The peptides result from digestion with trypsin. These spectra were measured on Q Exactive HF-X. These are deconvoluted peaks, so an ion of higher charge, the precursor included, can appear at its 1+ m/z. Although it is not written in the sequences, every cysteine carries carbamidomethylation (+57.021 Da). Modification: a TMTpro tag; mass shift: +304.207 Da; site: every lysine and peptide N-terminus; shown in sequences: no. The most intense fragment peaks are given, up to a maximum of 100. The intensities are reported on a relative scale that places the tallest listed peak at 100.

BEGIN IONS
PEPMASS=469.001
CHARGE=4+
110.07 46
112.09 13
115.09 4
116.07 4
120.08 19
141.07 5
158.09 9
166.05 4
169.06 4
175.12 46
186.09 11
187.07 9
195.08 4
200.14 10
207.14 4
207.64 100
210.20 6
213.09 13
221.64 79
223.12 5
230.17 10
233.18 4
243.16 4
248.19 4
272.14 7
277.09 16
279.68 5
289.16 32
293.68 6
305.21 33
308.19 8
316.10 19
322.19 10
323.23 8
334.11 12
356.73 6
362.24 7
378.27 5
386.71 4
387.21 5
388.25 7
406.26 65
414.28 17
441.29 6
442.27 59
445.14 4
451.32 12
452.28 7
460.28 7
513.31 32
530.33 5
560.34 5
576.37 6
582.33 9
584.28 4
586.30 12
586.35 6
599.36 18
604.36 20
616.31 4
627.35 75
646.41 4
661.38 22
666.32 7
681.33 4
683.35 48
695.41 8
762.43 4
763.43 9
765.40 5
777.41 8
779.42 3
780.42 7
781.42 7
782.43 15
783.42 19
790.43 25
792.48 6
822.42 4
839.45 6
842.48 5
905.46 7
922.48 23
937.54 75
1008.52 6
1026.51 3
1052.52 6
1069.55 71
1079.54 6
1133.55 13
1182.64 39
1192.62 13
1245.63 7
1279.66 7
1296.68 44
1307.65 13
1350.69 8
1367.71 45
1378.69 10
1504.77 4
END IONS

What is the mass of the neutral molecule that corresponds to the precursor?
1871.975 Da, obtained as 4 × (m/z − 1.00728).

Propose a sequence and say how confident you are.
HANIFM[Oxidation]RPPAENR - 0.99

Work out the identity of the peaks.
110.07 immonium H; 112.09 immonium R-NH3; 120.08 immonium F; 158.09 y1-NH3; 175.12 y1; 221.64 b1++; 272.14 y2-NH3; 289.16 y2; 305.21 tag ion; 414.28 a1; 442.27 b1; 513.31 b2; 586.30 y5; 599.36 a3; 627.35 b3; 666.32 y6-NH3; 683.35 y6; 822.42 y7-NH3; 839.45 y7; 922.48 y8-CH4SO; 1069.55 y9-CH4SO; 1133.55 y9; 1182.64 y10-CH4SO; 1296.68 y11-CH4SO; 1367.71 b9-NH3

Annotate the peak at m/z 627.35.
The ion b3 accounts for m/z 627.35: the first 3 residues (HAN), charge 1+.